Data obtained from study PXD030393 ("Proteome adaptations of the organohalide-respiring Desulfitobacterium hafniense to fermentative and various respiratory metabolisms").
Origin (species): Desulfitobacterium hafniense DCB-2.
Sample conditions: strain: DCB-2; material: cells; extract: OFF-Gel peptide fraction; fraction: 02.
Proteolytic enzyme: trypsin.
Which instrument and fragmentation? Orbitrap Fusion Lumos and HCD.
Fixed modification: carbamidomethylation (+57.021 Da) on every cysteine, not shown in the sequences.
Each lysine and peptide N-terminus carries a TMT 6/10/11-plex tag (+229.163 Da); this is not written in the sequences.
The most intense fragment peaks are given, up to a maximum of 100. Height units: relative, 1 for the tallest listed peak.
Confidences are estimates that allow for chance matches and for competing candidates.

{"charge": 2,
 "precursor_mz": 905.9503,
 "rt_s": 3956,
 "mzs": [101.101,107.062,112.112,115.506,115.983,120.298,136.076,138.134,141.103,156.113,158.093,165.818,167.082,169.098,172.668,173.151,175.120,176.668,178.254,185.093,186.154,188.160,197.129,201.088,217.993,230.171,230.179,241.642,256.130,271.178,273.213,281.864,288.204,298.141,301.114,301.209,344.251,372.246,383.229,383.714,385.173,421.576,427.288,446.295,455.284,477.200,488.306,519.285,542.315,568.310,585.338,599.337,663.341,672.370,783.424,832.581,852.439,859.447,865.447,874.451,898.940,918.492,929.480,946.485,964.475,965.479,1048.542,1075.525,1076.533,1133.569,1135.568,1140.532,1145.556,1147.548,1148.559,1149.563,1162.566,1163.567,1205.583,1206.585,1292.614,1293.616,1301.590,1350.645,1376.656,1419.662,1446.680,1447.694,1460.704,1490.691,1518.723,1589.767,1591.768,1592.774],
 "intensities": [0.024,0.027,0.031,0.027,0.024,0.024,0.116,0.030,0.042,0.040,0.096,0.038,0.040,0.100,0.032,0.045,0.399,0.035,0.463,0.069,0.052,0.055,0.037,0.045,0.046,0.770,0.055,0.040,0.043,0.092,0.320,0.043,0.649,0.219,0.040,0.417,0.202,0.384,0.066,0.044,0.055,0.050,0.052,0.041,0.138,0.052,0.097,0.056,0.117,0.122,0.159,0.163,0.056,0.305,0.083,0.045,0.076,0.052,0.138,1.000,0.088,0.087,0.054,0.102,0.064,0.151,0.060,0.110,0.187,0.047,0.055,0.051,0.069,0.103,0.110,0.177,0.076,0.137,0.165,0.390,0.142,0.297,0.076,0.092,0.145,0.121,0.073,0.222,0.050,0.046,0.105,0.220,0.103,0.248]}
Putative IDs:
1) AAM(+15.99)SGPSYESPAEIR: 0.99
Calculated mass: 1809.8770 Da
Explained intensity: 47%
Taxon: Desulfitobacterium hafniense
Precursor neutral mass: 1809.886 Da
Termini: one end was not made by the enzyme
Annotated peaks: imm(Y) = 136.076 | y1-NH3 = 158.093 | y1 = 175.120 | intact tag = 230.171 | SPA internal = 256.130 | y2-NH3 = 271.178 | a1 = 273.213 | y2 = 288.204 | PAE internal = 298.141 | b1 = 301.209 | a2 = 344.251 | b2 = 372.246 | ESPA internal = 385.173 | b3-CH4SO = 455.284 | PSYE internal = 477.200 | b3 = 519.285 | b4-CH4SO = 542.315 | y5-NH3 = 568.310 | y5 = 585.338 | b5-CH4SO = 599.337 | b5 = 663.341 | y6 = 672.370 | b7-CH4SO = 783.424 | b8-CH4SO = 946.485 | y8 = 964.475 | b9-CH4SO = 1075.525 | y10 = 1148.559 | b10-CH4SO = 1162.566 | y11 = 1205.583 | y12 = 1292.614